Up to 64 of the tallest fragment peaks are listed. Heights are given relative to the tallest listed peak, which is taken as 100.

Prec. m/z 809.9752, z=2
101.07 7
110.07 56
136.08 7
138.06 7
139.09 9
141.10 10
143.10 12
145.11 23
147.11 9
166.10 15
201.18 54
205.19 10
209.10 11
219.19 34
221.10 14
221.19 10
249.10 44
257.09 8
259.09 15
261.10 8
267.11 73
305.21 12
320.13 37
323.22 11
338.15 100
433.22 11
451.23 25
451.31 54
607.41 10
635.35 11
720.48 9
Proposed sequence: EHALLAYTLGVK(itraq8)
Confidence: almost certain
Mods: an iTRAQ 8-plex tag on K12
Theoretical neutral mass: 1617.9397 Da
Precursor error: -2.4 ppm
Backbone bonds with an ion: 7 of 11
Precursor neutral mass: 1617.936 Da
Residues whose order the peaks leave open: E1-H2, L5-A6, Y7-T8, G10-V11
Marked peaks:
101.07 7 ?
110.07 56 H immonium
136.08 7 Y immonium
138.06 7 ?
139.09 9 ?
141.10 10 ?
143.10 12 ?
145.11 23 ?
147.11 9 ?
166.10 15 ?
201.18 54 ?
205.19 10 ?
209.10 11 int. HA
219.19 34 ?
221.10 14 ?
221.19 10 ?
249.10 44 b2-H2O
257.09 8 ?
259.09 15 ?
261.10 8 ?
267.11 73 b2
305.21 12 cleaved tag
320.13 37 b3-H2O
323.22 11 ?
338.15 100 b3
433.22 11 b4-H2O
451.23 25 b4
451.31 54 y1
607.41 10 y3
635.35 11 b6
720.48 9 y4

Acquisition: Digested with trypsin. Instrument | Q Exactive.